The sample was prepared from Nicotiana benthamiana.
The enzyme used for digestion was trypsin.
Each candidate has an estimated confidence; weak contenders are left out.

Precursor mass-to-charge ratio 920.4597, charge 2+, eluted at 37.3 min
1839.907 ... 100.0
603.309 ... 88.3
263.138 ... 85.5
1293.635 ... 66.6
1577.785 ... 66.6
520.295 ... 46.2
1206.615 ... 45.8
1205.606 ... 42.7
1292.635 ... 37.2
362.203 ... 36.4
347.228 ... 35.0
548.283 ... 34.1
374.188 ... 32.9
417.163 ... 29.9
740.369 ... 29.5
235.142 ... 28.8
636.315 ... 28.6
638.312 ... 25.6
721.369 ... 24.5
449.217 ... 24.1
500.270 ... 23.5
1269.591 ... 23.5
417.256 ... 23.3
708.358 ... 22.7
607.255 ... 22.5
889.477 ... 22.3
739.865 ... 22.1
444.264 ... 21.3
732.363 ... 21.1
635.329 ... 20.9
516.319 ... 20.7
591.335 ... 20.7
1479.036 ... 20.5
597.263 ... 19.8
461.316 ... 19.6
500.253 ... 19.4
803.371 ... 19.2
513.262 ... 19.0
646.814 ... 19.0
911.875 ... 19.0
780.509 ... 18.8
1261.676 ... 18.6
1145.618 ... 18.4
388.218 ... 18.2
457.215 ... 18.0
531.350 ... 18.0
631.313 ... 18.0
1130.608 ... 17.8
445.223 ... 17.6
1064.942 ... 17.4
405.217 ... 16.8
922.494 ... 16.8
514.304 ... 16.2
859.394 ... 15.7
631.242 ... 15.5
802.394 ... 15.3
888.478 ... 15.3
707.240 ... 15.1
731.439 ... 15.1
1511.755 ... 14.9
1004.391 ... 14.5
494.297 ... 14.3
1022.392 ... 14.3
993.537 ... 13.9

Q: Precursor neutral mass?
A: 1838.905 Da. Working: subtract the proton mass 1.00728 from the m/z, then multiply by 2.

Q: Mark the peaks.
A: y3+ at 347.228 | y5+ at 531.350 | y9+ at 993.537 | y11+ at 1205.606 | y11++ at 603.309 | y12+ at 1292.635 | y12++ at 646.814 | y13++ at 739.865 | y14+ at 1577.785 | b2+ at 263.138 | b3+ at 362.203 | b4+ at 548.283 | b5+ at 635.329 | b6+ at 732.363 | y12-NH3++ at 638.312 | a2+ at 235.142 | parent+ at 1839.907 | y13++ isotope at 740.369 | y11+ isotope at 1206.615

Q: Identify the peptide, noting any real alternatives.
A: YVVWSPDM[Oxidation]ESVALLSK
Confidence: confident, 99%
Other possibilities: none close

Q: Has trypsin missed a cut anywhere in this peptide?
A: It has none.

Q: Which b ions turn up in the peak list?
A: b2, b3, b4, b5 and b6.

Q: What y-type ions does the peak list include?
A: y3, y5, y9, y11, y12, y13 and y14.